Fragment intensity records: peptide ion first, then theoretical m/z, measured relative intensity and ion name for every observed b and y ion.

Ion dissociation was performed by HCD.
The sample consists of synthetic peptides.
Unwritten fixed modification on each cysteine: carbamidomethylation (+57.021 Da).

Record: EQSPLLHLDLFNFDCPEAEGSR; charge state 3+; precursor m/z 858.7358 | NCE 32
175.12 6 y1
258.11 9 b2
262.15 2 y2
319.17 19 y3
345.14 5 b3
373.18 17 y7^2
448.22 9 y4
453.19 9 y8^2
519.25 27 y5
573.81 1 b10^2
648.29 15 y6
668.36 2 b6
704.37 1 b12^2
745.35 100 y7
805.42 5 b7
905.38 52 y8
918.50 2 b8
953.92 3 y16^2
1010.47 2 y17^2
1020.41 42 y9
1033.53 9 b9
1115.53 3 y19^2
1146.62 9 b10
1159.05 2 y20^2
1167.47 19 y10
1281.52 16 y11
1293.68 5 b11
1407.73 4 b12
1428.58 5 y12
1541.67 1 y13
1656.70 3 y14
1769.78 2 y15

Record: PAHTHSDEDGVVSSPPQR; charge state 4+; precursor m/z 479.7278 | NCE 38
169.10 25 b2
175.12 29 y1
200.62 5 y3^2
249.15 41 y4^2
303.18 6 y2
373.66 19 b7^2
400.23 68 y3
407.20 5 b4
438.19 13 b8^2
495.70 25 b9^2
497.28 96 y4
524.21 100 b10^2
544.26 9 b5
573.74 11 b11^2
584.32 26 y5
671.35 61 y6
746.32 7 b7
770.42 6 y7
1047.41 36 b10
1146.48 8 b11

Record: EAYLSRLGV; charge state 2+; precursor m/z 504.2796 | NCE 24
118.09 11 y1
175.11 11 y2
201.09 15 b2
288.19 4 y3
322.71 8 y6^2
364.15 12 b3
404.24 25 y7^2
444.29 16 y4
445.74 8 b8^2
477.23 3 b4
531.32 100 y5
644.41 51 y6
720.37 3 b6
807.47 38 y7
833.45 3 b7

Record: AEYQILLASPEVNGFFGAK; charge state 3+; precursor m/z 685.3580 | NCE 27
201.09 10 b2
364.15 6 b3
422.24 5 y4
492.21 7 b4
533.27 100 y10^2
576.79 25 y11^2
605.29 11 b5
626.33 15 y6
718.38 19 b6
740.37 29 y7
831.46 11 b7
839.44 26 y8
902.50 11 b8
968.48 10 y9
1065.54 46 y10
1152.57 11 y11
1223.61 13 y12

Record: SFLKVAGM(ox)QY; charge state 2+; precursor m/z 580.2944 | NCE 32
182.08 90 y1
235.11 100 b2
310.14 33 y2
348.19 16 b3
476.29 8 b4
489.76 18 b9^2
575.36 28 b5
646.39 40 b6
703.41 40 b7
850.45 35 b8
925.48 31 y8
978.51 12 b9

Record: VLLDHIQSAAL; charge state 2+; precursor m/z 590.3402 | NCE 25
132.10 47 y1
203.14 80 y2
213.16 25 b2
274.18 4 y3
326.24 2 b3
361.21 11 y4
410.24 4 b7^2
441.27 1 b4
453.76 18 b8^2
489.27 55 y5
489.27 55 b9^2
524.79 44 b10^2
578.33 3 b5
691.41 11 b6
819.47 35 b7
854.44 6 y8
906.50 22 b8
967.52 36 y9
977.54 100 b9
1048.58 91 b10
1080.60 5 y10

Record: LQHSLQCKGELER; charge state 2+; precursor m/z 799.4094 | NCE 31
175.12 14 y1
242.15 10 b2
304.16 3 y2
379.21 26 b3
417.25 8 y3
466.24 13 b4
546.29 2 y4
566.79 1 y9^2
579.32 5 b5
603.31 15 y5
610.31 8 y10^2
678.84 100 y11^2
707.38 5 b6
731.40 8 y6
742.87 7 y12^2
867.41 2 b7
891.44 19 y7
995.51 3 b8
1019.49 22 y8
1132.58 20 y9
1181.57 2 b10
1219.61 40 y10
1294.66 1 b11
1356.67 22 y11
1423.70 2 b12

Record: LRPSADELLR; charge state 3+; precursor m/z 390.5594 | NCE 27
144.61 1 y2^2
175.12 42 y1
201.15 6 y3^2
227.64 2 b4^2
263.16 7 b5^2
270.19 31 b2
288.20 100 y2
320.67 8 b6^2
323.18 2 y5^2
367.25 1 b3
385.20 4 b7^2
401.29 89 y3
441.74 3 b8^2
450.74 5 y8^2
454.28 31 b4
525.31 41 b5
528.79 5 y9^2
530.33 56 y4
640.34 61 b6
645.36 38 y5
716.39 3 y6
769.38 34 b7
803.43 4 y7
882.47 2 b8

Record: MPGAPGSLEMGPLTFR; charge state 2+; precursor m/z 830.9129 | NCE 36
175.12 25 y1
229.10 11 b2
286.12 32 b3
357.16 8 b4
652.84 12 y12^2
690.39 21 y6
821.43 29 y7
950.48 25 y8
1063.56 11 y9
1150.59 11 y10
1207.61 20 y11
1304.67 100 y12
1432.73 12 y14